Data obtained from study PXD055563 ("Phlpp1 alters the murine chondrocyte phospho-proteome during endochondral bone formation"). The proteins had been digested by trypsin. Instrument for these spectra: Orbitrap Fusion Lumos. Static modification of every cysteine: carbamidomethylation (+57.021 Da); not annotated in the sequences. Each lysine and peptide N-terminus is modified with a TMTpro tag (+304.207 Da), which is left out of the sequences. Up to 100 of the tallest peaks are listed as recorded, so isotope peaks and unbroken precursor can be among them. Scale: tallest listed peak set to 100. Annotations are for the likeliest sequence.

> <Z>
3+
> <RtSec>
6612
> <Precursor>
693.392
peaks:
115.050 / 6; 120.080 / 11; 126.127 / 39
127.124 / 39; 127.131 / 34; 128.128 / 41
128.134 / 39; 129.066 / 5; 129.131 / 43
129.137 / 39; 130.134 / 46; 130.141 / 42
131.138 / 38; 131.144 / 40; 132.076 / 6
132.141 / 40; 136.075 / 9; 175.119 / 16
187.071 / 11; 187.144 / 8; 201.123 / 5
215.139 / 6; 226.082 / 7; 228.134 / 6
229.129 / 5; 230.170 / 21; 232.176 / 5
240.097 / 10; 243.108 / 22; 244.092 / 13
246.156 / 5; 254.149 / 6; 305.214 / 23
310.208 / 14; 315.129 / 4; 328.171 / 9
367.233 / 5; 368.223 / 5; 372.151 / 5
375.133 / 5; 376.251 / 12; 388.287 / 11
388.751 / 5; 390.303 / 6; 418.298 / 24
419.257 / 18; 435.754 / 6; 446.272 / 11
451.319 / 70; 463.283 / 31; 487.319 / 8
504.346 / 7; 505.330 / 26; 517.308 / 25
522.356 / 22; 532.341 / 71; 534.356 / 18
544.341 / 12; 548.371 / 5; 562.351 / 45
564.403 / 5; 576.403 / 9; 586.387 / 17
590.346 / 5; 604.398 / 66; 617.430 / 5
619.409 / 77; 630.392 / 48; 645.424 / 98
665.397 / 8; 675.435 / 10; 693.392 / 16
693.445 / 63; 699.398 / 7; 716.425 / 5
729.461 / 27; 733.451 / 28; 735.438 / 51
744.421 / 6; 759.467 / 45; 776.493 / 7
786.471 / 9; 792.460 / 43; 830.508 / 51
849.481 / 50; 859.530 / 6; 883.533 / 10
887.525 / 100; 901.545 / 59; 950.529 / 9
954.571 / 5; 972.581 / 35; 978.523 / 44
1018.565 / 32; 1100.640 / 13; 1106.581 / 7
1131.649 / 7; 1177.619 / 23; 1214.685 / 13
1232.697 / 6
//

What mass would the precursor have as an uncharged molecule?
It is 2077.154 Da, since (m/z − 1.00728) × 3 gives that value.

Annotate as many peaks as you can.
126.13 [reporter ion], 127.12 [reporter ion], 127.13 [reporter ion], 128.13 [reporter ion], 128.13 [reporter ion], 129.13 [reporter ion], 129.14 [reporter ion], 130.13 [reporter ion], 130.14 [reporter ion], 131.14 [reporter ion], 131.14 [reporter ion], 132.14 [reporter ion], 175.12 [y1+], 226.08 [internal GGE-H2O], 229.13 [y2-NH3+], 244.09 [internal GGE], 246.16 [y2+], 305.21 [intact tag], 315.13 [internal GEQ], 372.15 [internal GGEQ], 375.13 [internal MGGE], 390.30 [a1+], 418.30 [b1+], 446.27 [y4+], 487.32 [b2-H2O+], 505.33 [b2+], 517.31 [y5+], 576.40 [a3+], 586.39 [b3-H2O+], 604.40 [b3+], 630.39 [y6+], 693.39 [prec+++], 729.46 [y7+], 735.44 [b4+], 792.46 [b5+], 830.51 [y8+], 849.48 [b6+], 883.53 [y9-H2O+], 901.55 [y9+], 950.53 [a7+], 954.57 [y10-H2O+], 972.58 [y10+], 978.52 [b7+], 1100.64 [y11+], 1106.58 [b8+], 1177.62 [b9+]

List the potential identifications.
ISVMGGEQAATVLATVAR
ID confidence: high
Runners-up: none
Probable second peptide in the scan: NLINQMLTINPAK (3+), giving 451.32 [y1+], 522.36 [y2+], 532.34 [b2+], 619.41 [y3+], 645.42 [b3+], 733.45 [y4+], 759.47 [b4+], 887.53 [b5+], 1018.57 [b6+], 1131.65 [b7+], 1232.70 [b8+]